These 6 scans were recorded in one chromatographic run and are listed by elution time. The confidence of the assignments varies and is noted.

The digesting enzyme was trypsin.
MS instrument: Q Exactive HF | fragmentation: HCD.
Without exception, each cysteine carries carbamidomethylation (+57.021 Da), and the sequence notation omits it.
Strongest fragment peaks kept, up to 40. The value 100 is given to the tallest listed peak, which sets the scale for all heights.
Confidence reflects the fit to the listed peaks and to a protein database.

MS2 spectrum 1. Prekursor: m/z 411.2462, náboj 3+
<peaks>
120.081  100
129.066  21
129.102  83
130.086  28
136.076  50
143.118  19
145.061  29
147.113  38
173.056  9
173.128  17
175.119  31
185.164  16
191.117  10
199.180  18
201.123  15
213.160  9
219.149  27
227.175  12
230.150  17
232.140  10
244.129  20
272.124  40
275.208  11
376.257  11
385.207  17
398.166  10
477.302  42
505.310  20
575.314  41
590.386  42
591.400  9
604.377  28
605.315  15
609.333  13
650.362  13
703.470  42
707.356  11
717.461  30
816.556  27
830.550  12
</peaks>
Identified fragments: y1 at 147.113; y2 at 275.208; y3 at 376.257; y4 at 477.302; y5 at 590.386; y6 at 703.470; y7 at 816.556; b2 at 145.061; y1-H2O at 129.102; y1-NH3 at 130.086; y4-H2O++ at 230.150; b5-H2O at 398.166; internal N[Deamidated]GV at 272.124; internal N[Deamidated]GVI at 385.207
Best match: GSN[Deamidated]GVIIITTKK
Reliability: 0.95
Precursor error: -1.3 ppm

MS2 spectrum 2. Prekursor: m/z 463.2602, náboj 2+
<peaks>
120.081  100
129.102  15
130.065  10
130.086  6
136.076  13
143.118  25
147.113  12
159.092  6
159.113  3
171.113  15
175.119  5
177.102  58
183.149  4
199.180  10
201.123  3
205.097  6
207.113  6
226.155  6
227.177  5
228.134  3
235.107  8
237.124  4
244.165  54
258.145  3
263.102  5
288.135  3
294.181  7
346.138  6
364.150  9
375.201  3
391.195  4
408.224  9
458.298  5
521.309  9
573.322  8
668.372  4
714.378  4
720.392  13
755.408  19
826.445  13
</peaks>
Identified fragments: y1 at 147.113; y2 at 294.181; y3 at 408.224; y4 at 521.309; y5 at 668.372; y6 at 755.408; y7 at 826.445; b2 at 171.113; b3 at 258.145; y1-H2O at 129.102; y1-NH3 at 130.086; y3-NH3 at 391.195; a2 at 143.118; internal SF-CO at 207.113; internal LN at 228.134; internal SF at 235.107; internal FLN at 375.201; imm. F at 120.081
Best match: VASFLNFK
Reliability: 0.65
Could also be: VASLFNFK [0.30]

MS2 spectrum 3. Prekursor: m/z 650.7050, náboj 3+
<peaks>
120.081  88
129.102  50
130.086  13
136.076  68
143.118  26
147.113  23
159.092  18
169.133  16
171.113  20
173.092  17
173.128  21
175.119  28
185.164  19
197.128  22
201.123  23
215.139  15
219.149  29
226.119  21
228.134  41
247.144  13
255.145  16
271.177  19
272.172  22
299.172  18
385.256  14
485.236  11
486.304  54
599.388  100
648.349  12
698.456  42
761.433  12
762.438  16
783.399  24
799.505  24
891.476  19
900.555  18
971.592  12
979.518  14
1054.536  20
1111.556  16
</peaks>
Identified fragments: y1 at 175.119; y2 at 272.172; y3 at 385.256; y4 at 486.304; y5 at 599.388; y6 at 698.456; y7 at 799.505; y8 at 900.555; y9 at 971.592; b2 at 171.113; b3 at 228.134; b4 at 299.172; b9 at 783.399; b11 at 979.518; y2-NH3 at 255.145; a2 at 143.118; a4 at 271.177; internal PV-CO at 169.133; internal AT at 173.092; internal TV-CO at 173.128; internal PV at 197.128; internal TV at 201.123; internal IT at 215.139; internal PQ at 226.119; internal PQTSA at 485.236
Best match: GLGAPQTSAPVATTVITIPR
Reliability: 0.99
Precursor error: -0.7 ppm

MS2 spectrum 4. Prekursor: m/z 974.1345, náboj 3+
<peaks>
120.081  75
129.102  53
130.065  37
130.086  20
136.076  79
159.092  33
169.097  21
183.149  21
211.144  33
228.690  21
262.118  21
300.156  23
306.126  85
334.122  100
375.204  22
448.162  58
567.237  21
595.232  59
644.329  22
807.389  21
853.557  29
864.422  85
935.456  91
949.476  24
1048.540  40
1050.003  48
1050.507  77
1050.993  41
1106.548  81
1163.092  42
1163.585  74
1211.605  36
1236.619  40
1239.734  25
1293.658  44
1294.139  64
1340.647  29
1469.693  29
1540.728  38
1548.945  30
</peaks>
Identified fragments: y5 at 644.329; y6 at 807.389; y7 at 864.422; y8 at 935.456; y9 at 1048.540; y10 at 1211.605; y11 at 1340.647; y12 at 1469.693; y13 at 1540.728; y18++ at 1050.003; y19++ at 1106.548; y20++ at 1163.092; y21++ at 1236.619; y22++ at 1293.658; b2 at 334.122; b3 at 448.162; b4 at 595.232; y1-H2O at 129.102; y1-NH3 at 130.086; a2 at 306.126; a4 at 567.237; internal NF at 262.118; internal NFI at 375.204; imm. F at 120.081; imm. Y at 136.076; imm. W at 159.092; y18++ iso1 at 1050.507; y20++ iso1 at 1163.585
Best match: M[Oxidation]WNFIISDLDKAEEYLAGYERPDK picked at isotope +1
Reliability: 0.85
Could also be: MW[Oxidation]NFIISDLDKAEEYLAGYERPDK picked at isotope +1 [0.10]

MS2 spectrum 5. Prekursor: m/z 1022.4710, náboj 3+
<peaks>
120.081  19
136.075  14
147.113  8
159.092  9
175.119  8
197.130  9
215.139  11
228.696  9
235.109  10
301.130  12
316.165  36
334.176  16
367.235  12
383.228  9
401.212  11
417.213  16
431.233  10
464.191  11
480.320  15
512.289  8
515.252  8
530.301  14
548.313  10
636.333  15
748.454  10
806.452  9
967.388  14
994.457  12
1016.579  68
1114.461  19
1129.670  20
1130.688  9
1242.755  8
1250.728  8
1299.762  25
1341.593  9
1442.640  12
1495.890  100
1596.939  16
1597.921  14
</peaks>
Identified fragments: y1 at 175.119; y3 at 401.212; y4 at 515.252; y7 at 967.388; y8 at 1114.461; y10 at 1341.593; y11 at 1442.640; b2 at 301.130; b3 at 464.191; internal YVA at 334.176; imm. F at 120.081; imm. Y at 136.075; imm. W at 159.092
Best match: WNYVAPMVDATFNLTNLFCEYNPER picked at isotope +1
Reliability: 0.90

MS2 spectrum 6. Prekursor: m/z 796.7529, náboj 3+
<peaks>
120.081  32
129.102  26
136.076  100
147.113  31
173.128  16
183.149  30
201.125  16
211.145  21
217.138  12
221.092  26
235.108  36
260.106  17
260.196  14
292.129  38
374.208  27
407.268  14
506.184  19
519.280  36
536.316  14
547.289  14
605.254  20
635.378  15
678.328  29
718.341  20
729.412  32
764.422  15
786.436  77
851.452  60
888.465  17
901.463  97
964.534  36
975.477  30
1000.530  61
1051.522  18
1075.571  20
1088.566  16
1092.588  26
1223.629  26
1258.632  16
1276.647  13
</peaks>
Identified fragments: y1 at 147.113; y2 at 260.196; y3 at 407.268; y4 at 536.316; y5 at 635.378; y6 at 764.422; y7 at 851.452; y8 at 964.534; y9 at 1092.588; y10 at 1223.629; b2 at 221.092; b3 at 292.129; b6 at 547.289; b7 at 678.328; b9 at 888.465; b10 at 1051.522; y1-H2O at 129.102; y4-NH3 at 519.280; y9-NH3 at 1075.571; internal LS-CO at 173.128; internal PI-CO at 183.149; internal LS at 201.125; internal PI at 211.145; internal MQ at 260.106; internal PIY at 374.208; imm. F at 120.081; imm. Y at 136.076
Best match: YGAIAAMPIYIMQLSEVEFLK picked at isotope +1
Reliability: 0.99